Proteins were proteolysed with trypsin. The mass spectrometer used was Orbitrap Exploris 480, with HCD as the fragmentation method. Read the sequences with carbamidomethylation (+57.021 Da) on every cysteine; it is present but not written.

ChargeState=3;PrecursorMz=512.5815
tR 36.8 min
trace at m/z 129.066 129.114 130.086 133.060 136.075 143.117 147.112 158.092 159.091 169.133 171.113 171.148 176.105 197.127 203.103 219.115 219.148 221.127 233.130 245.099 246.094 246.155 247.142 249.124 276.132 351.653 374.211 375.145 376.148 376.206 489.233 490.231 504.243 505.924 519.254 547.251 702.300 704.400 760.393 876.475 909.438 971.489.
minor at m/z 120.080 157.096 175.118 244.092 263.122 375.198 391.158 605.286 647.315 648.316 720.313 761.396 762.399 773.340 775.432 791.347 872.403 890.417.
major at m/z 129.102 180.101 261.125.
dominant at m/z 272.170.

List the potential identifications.
GVDQFVVADTEEAR
Est. probability: 99%

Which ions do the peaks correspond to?
y1 (175.118); y2 (246.155); y3 (375.198); y4 (504.243); y5 (605.286); y6 (720.313); y7 (791.347); y8 (890.417); b2 (157.096); b5 (547.251); y1-NH3 (158.092); y6-H2O (702.300); y6-H2O^2+ (351.653); y7-H2O (773.340); y8-H2O (872.403); a2 (129.102); a5 (519.254); DQF internal (391.158); VDQF internal (490.231); F immonium (120.080); R immonium (129.114)

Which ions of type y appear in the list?
y1, y2, y3, y4, y5, y6, y7 and y8.

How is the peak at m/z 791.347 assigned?
What appears at m/z 791.347 is y7, namely the last 7 residues (ADTEEAR), charge 1+.

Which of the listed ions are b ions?
b2 and b5.